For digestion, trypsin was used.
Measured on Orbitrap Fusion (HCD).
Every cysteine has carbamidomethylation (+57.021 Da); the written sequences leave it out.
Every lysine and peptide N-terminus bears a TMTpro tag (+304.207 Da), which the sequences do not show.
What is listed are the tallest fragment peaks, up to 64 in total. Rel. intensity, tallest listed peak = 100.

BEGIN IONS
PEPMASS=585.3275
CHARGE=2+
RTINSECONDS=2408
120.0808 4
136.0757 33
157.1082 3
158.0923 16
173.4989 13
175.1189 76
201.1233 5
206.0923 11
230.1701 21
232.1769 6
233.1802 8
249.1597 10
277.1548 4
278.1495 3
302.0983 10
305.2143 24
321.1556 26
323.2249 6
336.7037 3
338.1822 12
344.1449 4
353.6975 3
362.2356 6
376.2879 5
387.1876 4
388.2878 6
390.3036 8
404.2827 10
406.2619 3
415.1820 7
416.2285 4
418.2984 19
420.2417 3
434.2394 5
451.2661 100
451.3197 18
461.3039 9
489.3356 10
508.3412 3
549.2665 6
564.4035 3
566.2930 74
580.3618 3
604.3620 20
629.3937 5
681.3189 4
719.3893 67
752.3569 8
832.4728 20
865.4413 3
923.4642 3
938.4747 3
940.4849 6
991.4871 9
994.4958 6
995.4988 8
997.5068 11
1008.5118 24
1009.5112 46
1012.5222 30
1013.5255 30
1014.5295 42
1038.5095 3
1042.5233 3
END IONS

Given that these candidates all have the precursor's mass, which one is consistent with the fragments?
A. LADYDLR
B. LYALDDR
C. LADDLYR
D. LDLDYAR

Final answer: C, LADDLYR.

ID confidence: very high, 99%
Fragment matches:
ion	m/z
y1+ +R	175.1189
y2+ +Y	338.1822
y3+ +L	451.2661
y4+ +D	566.2930
y5+ +D	681.3189
y6+ +A	752.3569
b1+ +L	418.2984
b2+ +A	489.3356
b3+ +D	604.3620
b4+ +D	719.3893
b5+ +L	832.4728
y1-H2O+	157.1082
y1-NH3+	158.0923
y2-NH3+	321.1556
y3-NH3+	434.2394
y4-NH3+	549.2665
a1+	390.3036
int(LY-CO)	249.1597
int(LY)	277.1548
int(ADD)	302.0983
int(DDL)	344.1449
int(ADDL)	415.1820
immonium Y	136.0757
intact tag	305.2143